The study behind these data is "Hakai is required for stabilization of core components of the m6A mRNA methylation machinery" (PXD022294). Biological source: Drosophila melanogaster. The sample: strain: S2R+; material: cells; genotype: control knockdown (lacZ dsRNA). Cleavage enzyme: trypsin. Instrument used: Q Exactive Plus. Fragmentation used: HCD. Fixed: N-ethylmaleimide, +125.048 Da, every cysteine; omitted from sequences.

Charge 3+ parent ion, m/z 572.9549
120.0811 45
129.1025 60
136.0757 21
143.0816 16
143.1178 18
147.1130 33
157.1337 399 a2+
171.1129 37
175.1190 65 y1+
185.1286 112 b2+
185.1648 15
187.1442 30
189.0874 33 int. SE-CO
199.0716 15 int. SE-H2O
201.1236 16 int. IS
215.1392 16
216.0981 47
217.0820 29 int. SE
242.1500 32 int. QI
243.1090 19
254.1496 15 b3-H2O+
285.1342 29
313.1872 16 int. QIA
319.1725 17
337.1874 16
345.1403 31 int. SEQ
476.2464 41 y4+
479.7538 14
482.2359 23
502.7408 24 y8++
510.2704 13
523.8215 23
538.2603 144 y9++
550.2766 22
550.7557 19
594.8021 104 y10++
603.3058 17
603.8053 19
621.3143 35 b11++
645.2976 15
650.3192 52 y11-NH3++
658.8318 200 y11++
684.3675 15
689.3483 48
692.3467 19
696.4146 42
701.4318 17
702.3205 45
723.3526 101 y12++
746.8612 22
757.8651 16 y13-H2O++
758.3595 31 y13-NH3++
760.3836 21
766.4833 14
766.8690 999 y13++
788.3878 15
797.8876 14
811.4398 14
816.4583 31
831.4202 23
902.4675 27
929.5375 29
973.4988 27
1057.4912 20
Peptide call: AISEQIAQERDTAER - near certain, 99%
Mods: none | Chemical formula: C69H117N23O28 | Precursor mass error: -0.6 ppm | Intensity explained: 71% | Bonds covered: 8 of 14 | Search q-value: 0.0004 | Protein match: Myosin heavy chain, non-muscle (zip, Q99323) | Location: 1546-1560 | Organism: Drosophila melanogaster | Order not shown by the fragments: A1-I2, Q8-D11, T12-E14
Likely co-fragmented peptide: GGHTSASSFGQGYYGSR [z=3] - y3+ 319.1725, y4+ 482.2359, y5+ 645.2976, y6+ 702.3205